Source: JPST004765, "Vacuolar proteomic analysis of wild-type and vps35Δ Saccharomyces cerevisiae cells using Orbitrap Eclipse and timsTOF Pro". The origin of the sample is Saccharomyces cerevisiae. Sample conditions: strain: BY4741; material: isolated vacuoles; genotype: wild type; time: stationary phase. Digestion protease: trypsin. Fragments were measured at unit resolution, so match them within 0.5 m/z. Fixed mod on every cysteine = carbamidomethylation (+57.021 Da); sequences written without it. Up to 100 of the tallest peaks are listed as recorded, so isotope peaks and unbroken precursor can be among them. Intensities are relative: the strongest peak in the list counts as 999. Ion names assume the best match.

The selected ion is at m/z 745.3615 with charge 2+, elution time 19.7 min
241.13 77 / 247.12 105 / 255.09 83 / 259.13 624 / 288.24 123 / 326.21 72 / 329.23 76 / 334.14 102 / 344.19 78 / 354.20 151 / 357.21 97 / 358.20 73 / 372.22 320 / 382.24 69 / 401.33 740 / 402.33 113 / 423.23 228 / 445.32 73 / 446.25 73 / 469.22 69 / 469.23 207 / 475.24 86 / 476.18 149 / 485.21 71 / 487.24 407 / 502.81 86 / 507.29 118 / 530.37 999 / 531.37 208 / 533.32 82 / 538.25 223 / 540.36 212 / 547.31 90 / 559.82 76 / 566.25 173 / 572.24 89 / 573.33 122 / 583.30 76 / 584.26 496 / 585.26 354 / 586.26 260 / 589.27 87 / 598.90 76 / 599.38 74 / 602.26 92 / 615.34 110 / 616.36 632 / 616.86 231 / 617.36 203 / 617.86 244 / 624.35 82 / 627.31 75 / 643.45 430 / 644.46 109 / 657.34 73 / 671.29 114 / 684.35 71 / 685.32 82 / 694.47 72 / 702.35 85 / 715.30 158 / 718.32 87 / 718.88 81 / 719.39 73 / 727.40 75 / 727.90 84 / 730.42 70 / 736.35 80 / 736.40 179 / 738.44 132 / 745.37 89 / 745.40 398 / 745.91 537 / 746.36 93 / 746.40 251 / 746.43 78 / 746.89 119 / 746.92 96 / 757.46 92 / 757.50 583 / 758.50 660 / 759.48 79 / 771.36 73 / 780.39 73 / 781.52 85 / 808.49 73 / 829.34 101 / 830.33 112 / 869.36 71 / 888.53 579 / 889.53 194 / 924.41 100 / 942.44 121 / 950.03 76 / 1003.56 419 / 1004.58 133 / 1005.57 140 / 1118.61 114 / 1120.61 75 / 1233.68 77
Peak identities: 241.13 -> b2-H2O, 259.13 -> b2, 288.24 -> y2, 344.19 -> a3, 354.20 -> b3-H2O, 372.22 -> b3, 401.33 -> y3, 402.33 -> y3 isotope, 469.23 -> b4-H2O, 487.24 -> b4, 530.37 -> y4, 531.37 -> y4 isotope, 559.82 -> y9++, 584.26 -> b5-H2O, 602.26 -> b5, 616.36 -> y10++, 643.45 -> y5, 644.46 -> y5 isotope, 715.30 -> b6-H2O, 736.40 -> p-H2O++, 757.50 -> y6, 829.34 -> b7-H2O, 830.33 -> b7-NH3, 888.53 -> y7, 889.53 -> y7 isotope, 942.44 -> b8-H2O, 1003.56 -> y8, 1004.58 -> y8 isotope, 1118.61 -> y9
Candidate sequences:
1. EELDDMNIEIIR, near certain
Molecular formula: C62H104N16O24S; Monoisotopic mass: 1488.7130 Da; Error: -3.1 ppm; Explained intensity: 49%; Cleavages seen: 9 of 11; Species: Saccharomyces cerevisiae; Neutral mass: 1488.708 Da; Specificity: one end was not made by the enzyme